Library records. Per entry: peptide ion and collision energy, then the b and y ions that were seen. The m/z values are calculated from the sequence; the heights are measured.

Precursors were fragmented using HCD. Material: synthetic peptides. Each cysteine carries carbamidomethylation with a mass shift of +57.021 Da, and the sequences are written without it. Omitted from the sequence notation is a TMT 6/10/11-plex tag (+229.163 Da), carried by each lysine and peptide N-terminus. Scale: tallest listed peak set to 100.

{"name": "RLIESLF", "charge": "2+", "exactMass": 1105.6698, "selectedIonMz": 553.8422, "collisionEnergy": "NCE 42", "peaks": [[166.086, 100, "y1"], [279.170, 19, "y2"], [371.245, 82, "b4++"], [386.271, 36, "b1"], [414.761, 56, "b5++"], [471.303, 5, "b6++"], [499.355, 9, "b2"], [612.439, 10, "b3"], [741.482, 27, "b4"], [828.514, 20, "b5"]]}

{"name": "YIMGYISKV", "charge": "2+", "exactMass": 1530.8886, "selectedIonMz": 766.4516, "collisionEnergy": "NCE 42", "peaks": [[393.234, 100, "b1"], [475.344, 13, "y2"], [506.318, 43, "b2"], [562.376, 32, "y3"], [637.358, 18, "b3"], [675.460, 14, "y4"], [694.380, 30, "b4"], [707.912, 2, "b8++"], [838.524, 4, "y5"], [857.443, 24, "b5"], [895.545, 13, "y6"], [970.527, 10, "b6"], [1026.586, 7, "y7"], [1057.559, 4, "b7"], [1139.670, 5, "y8"]]}

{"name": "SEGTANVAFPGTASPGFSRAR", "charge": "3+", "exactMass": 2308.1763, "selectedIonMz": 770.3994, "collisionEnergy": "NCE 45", "peaks": [[175.119, 9, "y1"], [246.156, 4, "y2"], [317.202, 6, "b1"], [395.720, 5, "y7++"], [402.257, 1, "y3"], [439.236, 2, "y8++"], [446.245, 11, "b2"], [503.266, 14, "b3"], [602.314, 6, "y12++"], [604.314, 33, "b4"], [675.351, 44, "b5"], [693.379, 2, "y6"], [789.394, 100, "b6"], [877.464, 2, "y8"], [888.462, 21, "b7"], [932.477, 3, "y19++"], [948.501, 2, "y9"], [959.500, 13, "b8"], [1032.521, 2, "b19++"], [1049.549, 1, "y10"], [1106.570, 3, "y11"], [1203.623, 4, "y12"]]}

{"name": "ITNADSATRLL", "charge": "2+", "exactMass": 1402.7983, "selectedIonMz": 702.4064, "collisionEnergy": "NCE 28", "peaks": [[132.102, 2, "y1"], [245.186, 5, "y2"], [343.254, 44, "b1"], [444.302, 11, "b2"], [558.345, 4, "b3"], [580.317, 49, "b9++"], [629.382, 7, "b4"], [636.859, 47, "b10++"], [660.404, 100, "y6"], [744.409, 91, "b5"], [775.431, 2, "y7"], [902.478, 7, "b7"], [960.511, 4, "y9"], [1003.526, 3, "b8"], [1061.559, 21, "y10"]]}

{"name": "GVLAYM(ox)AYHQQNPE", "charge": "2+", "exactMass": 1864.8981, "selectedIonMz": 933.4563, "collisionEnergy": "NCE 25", "peaks": [[245.113, 12, "y2"], [287.192, 1, "b1"], [359.156, 6, "y3"], [386.260, 5, "b2"], [487.215, 5, "y4"], [499.344, 5, "b3"], [570.381, 6, "b4"], [615.273, 6, "y5"], [626.323, 6, "b9++"], [690.353, 17, "b10++"], [733.445, 5, "b5"], [752.332, 10, "y6"], [754.382, 33, "b11++"], [811.403, 100, "b12++"], [859.930, 7, "b13++"], [880.480, 3, "b6"], [915.396, 2, "y7"], [951.517, 4, "b7"], [986.433, 2, "y8"], [1114.580, 7, "b8"], [1251.639, 5, "b9"], [1379.698, 2, "b10"]]}

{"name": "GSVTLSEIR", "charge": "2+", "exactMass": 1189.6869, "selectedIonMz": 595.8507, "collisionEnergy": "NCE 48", "peaks": [[175.119, 100, "y1"], [287.192, 16, "b1"], [288.203, 89, "y2"], [374.224, 40, "b2"], [473.292, 52, "b3"], [504.278, 6, "y4"], [574.340, 80, "b4"], [617.362, 7, "y5"], [687.424, 25, "b5"], [774.456, 21, "b6"], [903.498, 8, "b7"], [904.510, 7, "y8"]]}

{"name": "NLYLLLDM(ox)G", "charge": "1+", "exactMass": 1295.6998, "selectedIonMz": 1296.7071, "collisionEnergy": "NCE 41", "peaks": [[223.075, 1, "y2"], [344.213, 100, "b1"], [457.297, 93, "b2"], [620.361, 99, "b3"], [733.445, 35, "b4"], [846.529, 8, "b5"], [959.613, 1, "b6"]]}

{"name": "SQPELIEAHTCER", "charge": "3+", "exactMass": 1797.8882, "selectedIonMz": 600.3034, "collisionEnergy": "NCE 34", "peaks": [[175.119, 24, "y1"], [351.653, 24, "y5++"], [387.172, 12, "y6++"], [445.261, 73, "b2"], [451.693, 5, "y7++"], [464.192, 11, "y3"], [508.235, 10, "y8++"], [564.777, 3, "y9++"], [565.240, 46, "y4"], [671.356, 100, "b4"], [702.299, 51, "y5"], [748.374, 3, "b11++"], [773.336, 53, "y6"], [784.440, 93, "b5"], [812.896, 4, "b12++"], [897.524, 15, "b6"], [902.378, 76, "y7"], [1015.463, 31, "y8"], [1026.567, 21, "b7"], [1097.604, 15, "b8"], [1128.547, 11, "y9"]]}